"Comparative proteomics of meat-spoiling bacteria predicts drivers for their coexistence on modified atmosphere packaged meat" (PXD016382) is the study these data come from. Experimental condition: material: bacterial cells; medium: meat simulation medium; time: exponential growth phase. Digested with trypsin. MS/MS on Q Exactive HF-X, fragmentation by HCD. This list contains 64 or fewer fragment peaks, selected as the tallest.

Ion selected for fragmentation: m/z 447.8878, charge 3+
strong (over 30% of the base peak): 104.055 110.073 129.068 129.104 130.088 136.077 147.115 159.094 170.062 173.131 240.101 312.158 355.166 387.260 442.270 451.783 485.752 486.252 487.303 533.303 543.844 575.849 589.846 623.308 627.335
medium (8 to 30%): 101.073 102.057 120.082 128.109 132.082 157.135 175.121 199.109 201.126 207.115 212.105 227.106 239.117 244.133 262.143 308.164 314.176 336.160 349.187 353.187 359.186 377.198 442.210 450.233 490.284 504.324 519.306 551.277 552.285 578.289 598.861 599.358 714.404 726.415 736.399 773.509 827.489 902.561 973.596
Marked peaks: y1 +R at 175.12 | y2 +W[+15.9949] at 377.20 | y3 +I at 490.28 | y4^2 +H at 314.18 | y5 +V at 726.42 | y9^2 at 578.29 | y2-H2O at 359.19 | parent-NH3^3 at 442.21 | immonium Q at 101.07 | immonium E at 102.06 | immonium H at 110.07 | immonium W at 159.09
Plausible peptides:
1. WGDEQVHIW[+15.9949]R: weak
Neutral mass: 1340.642 Da